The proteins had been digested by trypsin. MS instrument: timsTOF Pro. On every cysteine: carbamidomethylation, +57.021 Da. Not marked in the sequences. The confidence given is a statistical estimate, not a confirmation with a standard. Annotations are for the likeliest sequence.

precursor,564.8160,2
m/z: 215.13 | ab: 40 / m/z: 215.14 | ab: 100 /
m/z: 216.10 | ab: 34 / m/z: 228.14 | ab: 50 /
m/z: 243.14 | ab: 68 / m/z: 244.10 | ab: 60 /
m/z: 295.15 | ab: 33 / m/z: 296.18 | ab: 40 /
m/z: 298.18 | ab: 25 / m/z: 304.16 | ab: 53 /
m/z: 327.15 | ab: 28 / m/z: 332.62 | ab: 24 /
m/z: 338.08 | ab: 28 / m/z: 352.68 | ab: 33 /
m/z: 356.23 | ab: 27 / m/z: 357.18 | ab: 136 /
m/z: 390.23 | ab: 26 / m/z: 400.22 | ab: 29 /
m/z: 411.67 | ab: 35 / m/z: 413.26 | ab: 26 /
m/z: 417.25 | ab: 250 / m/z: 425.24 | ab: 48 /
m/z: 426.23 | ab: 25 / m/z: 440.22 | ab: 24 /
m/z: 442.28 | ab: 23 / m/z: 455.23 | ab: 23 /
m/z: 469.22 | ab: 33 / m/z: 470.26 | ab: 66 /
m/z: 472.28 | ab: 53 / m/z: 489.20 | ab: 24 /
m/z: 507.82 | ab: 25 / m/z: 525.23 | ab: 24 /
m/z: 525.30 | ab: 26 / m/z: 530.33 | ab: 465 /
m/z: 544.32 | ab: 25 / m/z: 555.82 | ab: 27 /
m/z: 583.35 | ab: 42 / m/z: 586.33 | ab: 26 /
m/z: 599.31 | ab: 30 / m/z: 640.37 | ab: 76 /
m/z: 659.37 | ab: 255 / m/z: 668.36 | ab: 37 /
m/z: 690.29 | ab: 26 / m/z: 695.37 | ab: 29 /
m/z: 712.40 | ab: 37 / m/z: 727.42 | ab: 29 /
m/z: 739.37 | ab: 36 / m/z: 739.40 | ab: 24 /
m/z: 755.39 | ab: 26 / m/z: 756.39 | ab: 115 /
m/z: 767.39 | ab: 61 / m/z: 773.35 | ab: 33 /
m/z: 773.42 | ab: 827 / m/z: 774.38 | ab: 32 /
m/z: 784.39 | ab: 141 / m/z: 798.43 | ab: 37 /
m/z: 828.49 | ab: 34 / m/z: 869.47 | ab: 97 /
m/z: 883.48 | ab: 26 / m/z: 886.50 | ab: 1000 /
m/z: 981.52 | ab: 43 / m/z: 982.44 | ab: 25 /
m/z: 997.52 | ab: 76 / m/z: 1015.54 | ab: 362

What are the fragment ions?
y2 +ER 304.16 | y3 +L 417.25 | y4 +I 530.33 | y5 +E 659.37 | y6 +N 773.42 | y7 +L 886.50 | y8 +E 1015.54 | b2 +LE 243.14 | b4 +LN 470.26 | b5 +E 599.31 | y3-NH3 400.22 | y6-NH3 756.39 | y7-NH3 869.47 | y8-H2O 997.52 | precursor-H2O++ 555.82 | internal LN 228.14 | internal ELN 357.18

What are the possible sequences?
LELNEILER
Confidence: 99%

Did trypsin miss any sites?
Zero missed sites.